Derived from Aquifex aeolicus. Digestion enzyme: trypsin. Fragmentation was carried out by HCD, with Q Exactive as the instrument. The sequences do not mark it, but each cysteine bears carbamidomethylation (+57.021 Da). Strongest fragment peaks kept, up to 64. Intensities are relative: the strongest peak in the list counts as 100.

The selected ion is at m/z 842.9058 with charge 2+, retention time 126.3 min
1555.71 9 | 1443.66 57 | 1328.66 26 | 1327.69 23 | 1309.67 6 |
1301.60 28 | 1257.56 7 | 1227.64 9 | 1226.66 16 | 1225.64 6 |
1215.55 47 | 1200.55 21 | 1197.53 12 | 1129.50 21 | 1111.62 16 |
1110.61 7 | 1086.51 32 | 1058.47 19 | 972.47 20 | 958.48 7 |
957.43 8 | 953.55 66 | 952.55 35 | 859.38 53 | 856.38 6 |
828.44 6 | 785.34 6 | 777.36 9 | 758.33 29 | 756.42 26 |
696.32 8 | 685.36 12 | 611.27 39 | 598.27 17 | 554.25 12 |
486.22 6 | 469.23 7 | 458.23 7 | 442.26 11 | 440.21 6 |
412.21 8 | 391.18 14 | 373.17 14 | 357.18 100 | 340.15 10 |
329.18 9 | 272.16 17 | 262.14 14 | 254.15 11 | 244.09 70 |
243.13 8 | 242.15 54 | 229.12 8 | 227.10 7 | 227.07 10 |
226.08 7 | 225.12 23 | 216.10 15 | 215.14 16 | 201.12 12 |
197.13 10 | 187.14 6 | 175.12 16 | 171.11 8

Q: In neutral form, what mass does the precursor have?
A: Evaluating 2 × (m/z − 1.00728) gives 1683.797 Da.

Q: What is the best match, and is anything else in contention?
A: LQDIENLTFGYEDK
Confidence in the match: high, 99%
Other possibilities: none

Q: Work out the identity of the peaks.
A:
ion	m/z
internal LT-28	187.14
internal LT-18	197.13
internal DI-28	201.12
internal LT	215.14
internal QD-28	216.10
b2-17	225.12
internal DI	229.12
b2	242.15
internal IE	243.13
internal QD	244.09
y2	262.14
a3	329.18
b3-17	340.15
b3	357.18
y3-18	373.17
y3	391.18
internal ENLT	458.23
internal QDIE	486.22
y4	554.25
y5	611.27
b6-17	696.32
y13-18^2	777.36
y7	859.38
y8	972.47
y9	1086.51
y10-18	1197.53
y10	1215.55
y12	1443.66

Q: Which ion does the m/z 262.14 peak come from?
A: The signal at m/z 262.14 is annotated y2: the last 2 residues (DK), charge 1+.

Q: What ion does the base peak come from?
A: The peak at m/z 357.18 is the ion b3, which here means the first 3 residues (LQD), charge 1+.

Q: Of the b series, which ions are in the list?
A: b2 and b3.